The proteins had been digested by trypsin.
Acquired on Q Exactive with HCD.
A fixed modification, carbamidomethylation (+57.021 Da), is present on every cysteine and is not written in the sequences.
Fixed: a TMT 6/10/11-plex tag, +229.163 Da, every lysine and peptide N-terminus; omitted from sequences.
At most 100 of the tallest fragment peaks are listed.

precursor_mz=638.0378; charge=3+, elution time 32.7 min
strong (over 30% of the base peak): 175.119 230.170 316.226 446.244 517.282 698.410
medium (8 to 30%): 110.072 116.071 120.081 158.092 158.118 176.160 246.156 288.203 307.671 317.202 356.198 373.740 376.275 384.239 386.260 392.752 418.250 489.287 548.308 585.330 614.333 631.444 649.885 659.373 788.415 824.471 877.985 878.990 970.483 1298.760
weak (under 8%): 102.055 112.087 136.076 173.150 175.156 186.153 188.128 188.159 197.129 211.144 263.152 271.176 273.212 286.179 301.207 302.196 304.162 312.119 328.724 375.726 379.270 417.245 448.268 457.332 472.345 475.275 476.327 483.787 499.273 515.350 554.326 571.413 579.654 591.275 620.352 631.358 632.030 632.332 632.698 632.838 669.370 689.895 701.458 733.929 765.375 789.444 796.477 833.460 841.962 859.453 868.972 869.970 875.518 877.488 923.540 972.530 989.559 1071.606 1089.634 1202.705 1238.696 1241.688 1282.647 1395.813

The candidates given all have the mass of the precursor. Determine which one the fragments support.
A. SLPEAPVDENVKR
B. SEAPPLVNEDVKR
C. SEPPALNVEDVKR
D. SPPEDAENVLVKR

The peptide is SEAPPLVNEDVKR (B). Compare the matched b and y ions: 7 for A, 17 for B, 9 for C and 4 for D.

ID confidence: 99%
Peaks accounted for: 175.119 -> y1, 631.444 -> y3, 316.226 -> y3 2+, 373.740 -> y4 2+, 875.518 -> y5, 989.559 -> y6, 1298.760 -> y9, 649.885 -> y9 2+, 1395.813 -> y10, 698.410 -> y10 2+, 733.929 -> y11 2+, 317.202 -> b1, 446.244 -> b2, 517.282 -> b3, 614.333 -> b4, 824.471 -> b6, 923.540 -> b7, 158.092 -> y1-NH3, 515.350 -> y2-NH3, 972.530 -> y6-NH3, 1071.606 -> y7-NH3, 689.895 -> y10-NH3 2+, 789.444 -> y12-H2O 2+, 499.273 -> b3-H2O, 418.250 -> a2, 489.287 -> a3, 796.477 -> a6, 632.030 -> precursor-H2O 3+, 211.144 -> internal PL, 457.332 -> internal VK, 102.055 -> immonium E, 112.087 -> immonium R-NH3, 230.170 -> cleaved tag